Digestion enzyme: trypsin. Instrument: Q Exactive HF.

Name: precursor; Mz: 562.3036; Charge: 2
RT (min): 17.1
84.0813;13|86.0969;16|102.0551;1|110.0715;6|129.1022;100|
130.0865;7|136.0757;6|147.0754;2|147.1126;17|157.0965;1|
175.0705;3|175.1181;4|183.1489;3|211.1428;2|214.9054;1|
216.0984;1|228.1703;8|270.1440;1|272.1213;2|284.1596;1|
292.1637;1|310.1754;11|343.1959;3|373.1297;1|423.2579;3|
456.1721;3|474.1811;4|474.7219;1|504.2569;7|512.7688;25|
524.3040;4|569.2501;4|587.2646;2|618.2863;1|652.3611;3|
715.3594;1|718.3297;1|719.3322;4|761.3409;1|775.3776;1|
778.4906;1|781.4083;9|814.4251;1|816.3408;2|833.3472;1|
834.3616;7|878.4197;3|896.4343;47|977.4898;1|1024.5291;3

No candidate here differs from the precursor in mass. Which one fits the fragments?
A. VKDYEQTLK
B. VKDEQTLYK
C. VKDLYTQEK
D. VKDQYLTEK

Selected: B, VKDEQTLYK.

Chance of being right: 0.99
Peak annotations:
  84.0813 K-NH3 immonium
  86.0969 L/I immonium
  102.0551 E immonium
  129.1022 y1-H2O
  130.0865 y1-NH3
  136.0757 Y immonium
  147.1126 y1
  211.1428 b2-NH3
  228.1703 b2
  292.1637 y2-H2O
  310.1754 y2
  343.1959 b3
  423.2579 y3
  474.1811 internal-DEQT
  504.2569 y8-NH3++
  512.7688 y8++
  524.3040 y4
  652.3611 y5
  781.4083 y6
  814.4251 b7
  878.4197 y7-H2O
  896.4343 y7
  977.4898 b8
  1024.5291 y8